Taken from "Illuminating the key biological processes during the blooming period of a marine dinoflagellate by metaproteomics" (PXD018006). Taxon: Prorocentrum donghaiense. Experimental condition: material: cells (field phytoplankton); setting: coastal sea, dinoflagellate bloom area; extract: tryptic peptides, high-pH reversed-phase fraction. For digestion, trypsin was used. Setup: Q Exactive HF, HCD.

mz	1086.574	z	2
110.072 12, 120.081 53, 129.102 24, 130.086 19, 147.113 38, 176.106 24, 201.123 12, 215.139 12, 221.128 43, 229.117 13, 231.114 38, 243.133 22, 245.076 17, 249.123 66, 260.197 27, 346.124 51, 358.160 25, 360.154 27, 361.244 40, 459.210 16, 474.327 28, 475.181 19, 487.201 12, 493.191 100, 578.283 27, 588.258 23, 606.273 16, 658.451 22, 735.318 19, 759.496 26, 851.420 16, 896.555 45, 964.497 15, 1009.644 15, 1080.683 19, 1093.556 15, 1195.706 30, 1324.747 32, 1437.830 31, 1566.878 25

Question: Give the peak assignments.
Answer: 110.07 -> H immonium, 120.08 -> F immonium, 129.10 -> y1-H2O, 130.09 -> y1-NH3, 147.11 -> y1, 201.12 -> internal DI-CO, 215.14 -> internal LT, 221.13 -> a2, 229.12 -> internal DI, 231.11 -> b2-H2O, 243.13 -> internal IE, 245.08 -> internal ED, 249.12 -> b2, 260.20 -> y2, 346.12 -> internal TED, 358.16 -> internal EDI, 360.15 -> b3-H2O, 361.24 -> y3, 459.21 -> internal TEDI, 474.33 -> y4, 475.18 -> b4-H2O, 487.20 -> internal EDIE, 493.19 -> b4, 578.28 -> a5, 606.27 -> b5, 658.45 -> y6, 735.32 -> b6, 759.50 -> y7, 896.56 -> y8, 1009.64 -> y9, 1080.68 -> y10, 1195.71 -> y11, 1324.75 -> y12, 1437.83 -> y13, 1566.88 -> y14

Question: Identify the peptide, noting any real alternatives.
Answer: FTEDIELEDAIHTAILTLK
Confidence: high, 99%

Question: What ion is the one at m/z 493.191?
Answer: The peak at m/z 493.191 is assigned to b4, which represents the first 4 residues (FTED), charge 1+.

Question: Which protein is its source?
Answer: Proteasome alpha-type subunits domain-containing protein (PCOR1329_LOCUS17979, A0ABN9R682, Prorocentrum cordatum), residues 242 to 260.